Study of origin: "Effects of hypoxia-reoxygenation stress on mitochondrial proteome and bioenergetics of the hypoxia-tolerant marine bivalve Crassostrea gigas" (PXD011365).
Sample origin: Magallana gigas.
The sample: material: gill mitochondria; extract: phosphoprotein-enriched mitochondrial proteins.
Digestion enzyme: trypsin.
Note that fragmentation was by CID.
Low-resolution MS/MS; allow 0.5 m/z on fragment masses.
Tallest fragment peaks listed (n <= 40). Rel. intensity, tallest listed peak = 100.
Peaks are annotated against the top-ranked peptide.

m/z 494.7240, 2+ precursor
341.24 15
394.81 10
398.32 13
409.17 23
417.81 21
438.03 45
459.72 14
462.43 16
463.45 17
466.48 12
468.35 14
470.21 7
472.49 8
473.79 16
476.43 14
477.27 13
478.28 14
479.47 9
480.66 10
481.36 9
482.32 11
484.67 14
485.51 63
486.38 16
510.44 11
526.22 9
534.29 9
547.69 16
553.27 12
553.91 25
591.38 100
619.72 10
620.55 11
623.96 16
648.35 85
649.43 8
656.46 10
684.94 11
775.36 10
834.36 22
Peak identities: b3 = 341.24; b4 = 398.32; y7++ = 417.81; y8++ = 466.48; parent-H2O++ = 485.51; y4 = 534.29; y5 = 591.38; y6 = 648.35; y6 13C = 649.43; y7 = 834.36
Suggested sequence: GPWGGANC[+71.0371]R (0.70)
Observed mass: 987.433 Da